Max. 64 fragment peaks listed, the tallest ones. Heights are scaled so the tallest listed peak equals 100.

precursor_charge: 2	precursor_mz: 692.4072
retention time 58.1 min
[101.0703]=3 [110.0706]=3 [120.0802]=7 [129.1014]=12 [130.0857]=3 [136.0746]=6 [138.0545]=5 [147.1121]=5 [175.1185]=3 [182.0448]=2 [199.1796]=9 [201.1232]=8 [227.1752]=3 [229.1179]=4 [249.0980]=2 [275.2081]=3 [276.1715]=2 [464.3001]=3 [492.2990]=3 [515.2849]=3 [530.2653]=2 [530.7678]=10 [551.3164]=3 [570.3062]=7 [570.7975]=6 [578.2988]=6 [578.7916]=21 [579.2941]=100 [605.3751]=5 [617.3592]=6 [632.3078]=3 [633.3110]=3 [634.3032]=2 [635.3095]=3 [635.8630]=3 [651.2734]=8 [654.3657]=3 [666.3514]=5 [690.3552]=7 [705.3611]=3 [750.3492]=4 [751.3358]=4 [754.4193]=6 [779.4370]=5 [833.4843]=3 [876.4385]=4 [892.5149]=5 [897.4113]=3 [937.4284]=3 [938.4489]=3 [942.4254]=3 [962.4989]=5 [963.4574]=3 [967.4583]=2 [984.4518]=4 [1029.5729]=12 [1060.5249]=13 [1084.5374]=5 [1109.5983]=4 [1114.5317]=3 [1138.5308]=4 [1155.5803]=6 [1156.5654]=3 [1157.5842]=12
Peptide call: ILQHLIDEFKK (confidence 0.99)
Modifications: none
Explained intensity: 28%
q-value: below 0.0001
Protein's organism: Toxoplasma gondii
Observed mass: 1382.800 Da
Explained peaks:
m/z 101.0703: Q immonium
m/z 110.0706: H immonium
m/z 120.0802: F immonium
m/z 129.1014: y1-H2O
m/z 130.0857: y1-NH3
m/z 147.1121: y1
m/z 199.1796: a2
m/z 227.1752: b2
m/z 275.2081: y2
m/z 464.3001: a4
m/z 492.2990: b4
m/z 515.2849: y8++
m/z 551.3164: y4
m/z 570.3062: y9-H2O++
m/z 570.7975: y9-NH3++
m/z 605.3751: b5
m/z 635.8630: y10++
m/z 666.3514: y5
m/z 779.4370: y6
m/z 833.4843: b7
m/z 892.5149: y7
m/z 1029.5729: y8
m/z 1109.5983: b9

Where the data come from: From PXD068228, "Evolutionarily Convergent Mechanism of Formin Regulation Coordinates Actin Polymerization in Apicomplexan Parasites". Sample source (organism): Toxoplasma gondii ME49. Experimental condition: strain: ME49; extract: in-gel tryptic digest. Digestion protease: trypsin. The experiment used Orbitrap Eclipse as its mass spectrometer.